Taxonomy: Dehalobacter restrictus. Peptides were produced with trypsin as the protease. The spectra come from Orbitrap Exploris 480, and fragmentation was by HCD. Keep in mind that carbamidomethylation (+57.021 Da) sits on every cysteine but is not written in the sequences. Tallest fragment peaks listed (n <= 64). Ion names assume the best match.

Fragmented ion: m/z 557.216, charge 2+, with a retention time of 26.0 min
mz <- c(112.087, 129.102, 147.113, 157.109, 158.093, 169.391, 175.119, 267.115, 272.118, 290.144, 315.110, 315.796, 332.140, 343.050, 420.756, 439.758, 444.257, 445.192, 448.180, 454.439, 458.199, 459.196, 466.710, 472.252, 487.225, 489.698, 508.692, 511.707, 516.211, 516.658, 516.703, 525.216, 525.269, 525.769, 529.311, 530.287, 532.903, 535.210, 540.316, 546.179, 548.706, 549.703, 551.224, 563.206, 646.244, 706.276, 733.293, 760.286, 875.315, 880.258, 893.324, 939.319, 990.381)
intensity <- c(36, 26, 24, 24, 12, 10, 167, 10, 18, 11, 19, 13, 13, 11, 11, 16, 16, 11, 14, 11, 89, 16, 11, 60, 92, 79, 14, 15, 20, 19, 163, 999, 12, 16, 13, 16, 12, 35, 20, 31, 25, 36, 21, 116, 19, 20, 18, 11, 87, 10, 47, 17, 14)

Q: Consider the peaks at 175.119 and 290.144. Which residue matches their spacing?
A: Delta = 115.025; match: aspartate (D) (residue mass 115.027).

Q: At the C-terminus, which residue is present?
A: R = arginine.

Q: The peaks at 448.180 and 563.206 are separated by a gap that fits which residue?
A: The interval measures 115.026 and matches aspartate (D), residue mass 115.027.

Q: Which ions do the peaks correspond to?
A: 112.09 is imm. R-NH3 | 157.11 is y1-H2O | 158.09 is y1-NH3 | 175.12 is y1 | 290.14 is y2 | 448.18 is b3 | 487.23 is y4-CH4SO | 525.22 is p-CH4SO(2+) | 535.21 is a4 | 546.18 is b4-NH3 | 548.71 is p-NH3(2+) | 551.22 is y4 | 563.21 is b4 | 646.24 is b5-CH4SO | 733.29 is y6-CH4SO | 760.29 is b6-CH4SO | 875.32 is b7-CH4SO | 893.32 is y7-CH4SO | 939.32 is b7

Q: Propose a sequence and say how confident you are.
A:
#1 RCMDM(+15.99)NDR (prob. 0.98)